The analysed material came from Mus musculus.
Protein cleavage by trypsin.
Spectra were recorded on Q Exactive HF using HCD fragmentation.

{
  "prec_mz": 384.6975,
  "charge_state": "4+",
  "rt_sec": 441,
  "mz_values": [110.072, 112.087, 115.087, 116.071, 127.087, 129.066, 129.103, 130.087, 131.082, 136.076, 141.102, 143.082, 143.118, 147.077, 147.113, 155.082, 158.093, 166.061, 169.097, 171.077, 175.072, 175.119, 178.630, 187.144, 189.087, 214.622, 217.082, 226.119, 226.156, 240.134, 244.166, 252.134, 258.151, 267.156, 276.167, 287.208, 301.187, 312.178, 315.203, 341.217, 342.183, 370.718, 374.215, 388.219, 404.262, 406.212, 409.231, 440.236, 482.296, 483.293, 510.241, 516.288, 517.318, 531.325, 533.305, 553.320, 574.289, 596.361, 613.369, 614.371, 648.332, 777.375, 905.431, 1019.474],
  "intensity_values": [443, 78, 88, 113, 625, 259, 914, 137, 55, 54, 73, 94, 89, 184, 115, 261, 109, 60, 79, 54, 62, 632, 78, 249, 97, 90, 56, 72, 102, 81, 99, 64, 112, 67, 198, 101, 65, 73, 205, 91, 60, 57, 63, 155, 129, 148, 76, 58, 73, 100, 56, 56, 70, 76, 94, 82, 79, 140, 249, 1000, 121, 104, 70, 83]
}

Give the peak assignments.
175.119 -> y1, 276.167 -> y2, 147.077 -> a2, 404.262 -> y3, 648.332 -> y5, 158.093 -> y1-NH3, 777.375 -> y6, 533.305 -> y4, 1019.474 -> y8, 574.289 -> y9^2, 112.087 -> immonium R-NH3, 905.431 -> y7, 267.156 -> y4^2, 175.072 -> b2, 510.241 -> y8^2

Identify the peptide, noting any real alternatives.
SSTLKNQEDEKTR - 99%